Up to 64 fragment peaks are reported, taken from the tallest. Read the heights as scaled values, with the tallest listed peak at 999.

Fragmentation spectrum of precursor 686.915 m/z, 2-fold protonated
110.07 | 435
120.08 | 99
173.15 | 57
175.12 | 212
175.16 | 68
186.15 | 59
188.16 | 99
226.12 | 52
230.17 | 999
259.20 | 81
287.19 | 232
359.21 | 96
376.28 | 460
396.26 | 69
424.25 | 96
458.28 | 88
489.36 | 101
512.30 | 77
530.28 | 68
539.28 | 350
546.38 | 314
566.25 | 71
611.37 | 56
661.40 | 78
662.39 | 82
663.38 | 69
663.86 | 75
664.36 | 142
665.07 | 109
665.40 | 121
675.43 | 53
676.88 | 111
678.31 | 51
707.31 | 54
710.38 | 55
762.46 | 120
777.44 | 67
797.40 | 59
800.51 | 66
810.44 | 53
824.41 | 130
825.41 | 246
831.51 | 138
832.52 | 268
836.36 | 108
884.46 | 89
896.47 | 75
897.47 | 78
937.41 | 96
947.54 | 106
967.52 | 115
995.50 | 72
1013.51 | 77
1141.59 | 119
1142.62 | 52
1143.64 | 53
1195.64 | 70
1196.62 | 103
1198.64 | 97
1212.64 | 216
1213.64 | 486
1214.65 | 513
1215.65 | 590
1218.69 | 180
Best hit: (+229.16)-GPQVSGELK(+229.16) - 90%
Calculated monoisotopic mass: 1371.8128 Da | Intensity explained: 23% | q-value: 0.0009 | Source protein: Neuroblast differentiation-associated protein AHNAK (AHNAK, Q09666) | Organism: Homo sapiens | Neutral mass: 1371.815 Da | Residues whose order the peaks leave open: P2-Q3, G6-E7
Explained peaks:
| m/z | ion |
|---|---|
| 230.17 | intact tag |
| 259.20 | a1 |
| 287.19 | b1 |
| 376.28 | y1 |
| 489.36 | y2 |
| 512.30 | b3 |
| 611.37 | b4 |
| 675.43 | y4 |
| 762.46 | y5 |
| 884.46 | b7 |

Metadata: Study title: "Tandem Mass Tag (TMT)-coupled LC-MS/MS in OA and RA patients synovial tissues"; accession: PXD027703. Organism(s): Homo sapiens. Cleaved with trypsin. The peptide ions were fragmented by HCD; the mass spectrometer was Q Exactive.